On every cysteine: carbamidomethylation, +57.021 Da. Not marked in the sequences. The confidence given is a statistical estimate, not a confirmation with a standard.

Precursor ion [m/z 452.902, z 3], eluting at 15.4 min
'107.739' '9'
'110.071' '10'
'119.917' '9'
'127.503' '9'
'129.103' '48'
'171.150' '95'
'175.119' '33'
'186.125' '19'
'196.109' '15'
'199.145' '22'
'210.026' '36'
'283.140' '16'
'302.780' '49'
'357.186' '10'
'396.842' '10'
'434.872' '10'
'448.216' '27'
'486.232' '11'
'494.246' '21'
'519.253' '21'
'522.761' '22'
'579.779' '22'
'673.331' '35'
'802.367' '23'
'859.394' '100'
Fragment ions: 175.12 is y1 +R, 448.22 is y4 +SAD, 519.25 is y5 +A, 673.33 is y7 +GP, 802.37 is y8 +E, 859.39 is y9 +G, 494.25 is y10^2+ +K, 522.76 is y11^2+ +G, 579.78 is y12^2+ +N, 199.15 is b2 +VV, 171.15 is a2, 186.13 is internal GK, 357.19 is internal NGKG
First choice: VVNGKGEGPASADR (confident)
Calculated mass: 1355.6793 Da | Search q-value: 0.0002 | Measured neutral mass: 1355.684 Da | Order not fixed by the main ion series: G8-P9, S11-D13

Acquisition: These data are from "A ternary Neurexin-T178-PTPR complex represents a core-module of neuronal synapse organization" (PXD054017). The study covers Mus musculus and Rattus norvegicus. The proteins underwent trypsin digestion. The method of fragmentation was HCD.